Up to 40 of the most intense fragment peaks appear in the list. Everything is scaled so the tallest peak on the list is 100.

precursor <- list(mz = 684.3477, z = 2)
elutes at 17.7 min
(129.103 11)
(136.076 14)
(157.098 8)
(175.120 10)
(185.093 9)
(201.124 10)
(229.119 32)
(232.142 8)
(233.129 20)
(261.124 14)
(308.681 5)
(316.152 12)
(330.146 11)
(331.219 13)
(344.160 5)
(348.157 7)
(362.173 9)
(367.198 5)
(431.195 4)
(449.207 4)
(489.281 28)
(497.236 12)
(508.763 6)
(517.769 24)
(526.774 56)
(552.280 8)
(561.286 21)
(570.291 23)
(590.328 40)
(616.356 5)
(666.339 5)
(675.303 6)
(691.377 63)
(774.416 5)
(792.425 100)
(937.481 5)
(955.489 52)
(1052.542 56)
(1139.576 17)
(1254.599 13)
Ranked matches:
1) LDSPYTTTGTVGR, 99%
Modifications: none | Precursor error: +5.8 ppm | Bonds covered: 10 of 12 | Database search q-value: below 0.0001 | Protein: Nitrate reductase, gamma subunit, putative (DVU_1290, Q72CJ3) | Measured neutral mass: 1366.681 Da
Ion assignments:
- 175.12: y1+
- 232.14: y2+
- 489.28: y5+
- 590.33: y6+
- 691.38: y7+
- 792.43: y8+
- 955.49: y9+
- 1052.54: y10+
- 526.77: y10++
- 1139.58: y11+
- 570.29: y11++
- 1254.60: y12+
- 229.12: b2+
- 316.15: b3+
- 774.42: y8-H2O+
- 937.48: y9-H2O+
- 517.77: y10-H2O++
- 561.29: y11-H2O++
- 201.12: a2+
- 129.10: internal VG-CO
- 157.10: internal VG
- 185.09: internal SP
- 233.13: internal PY-CO
- 261.12: internal PY
- 330.15: internal SPY-H2O
- 344.16: internal PYT-H2O
- 348.16: internal SPY
- 362.17: internal PYT
- 449.21: internal SPYT
- 136.08: imm. Y

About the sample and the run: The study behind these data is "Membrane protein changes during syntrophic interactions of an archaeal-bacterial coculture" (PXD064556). Species in the dataset: Nitratidesulfovibrio vulgaris str. Hildenborough and Methanococcus maripaludis S2. Proteolysis was carried out with trypsin. Recorded with HCD fragmentation (instrument: Orbitrap Exploris 480).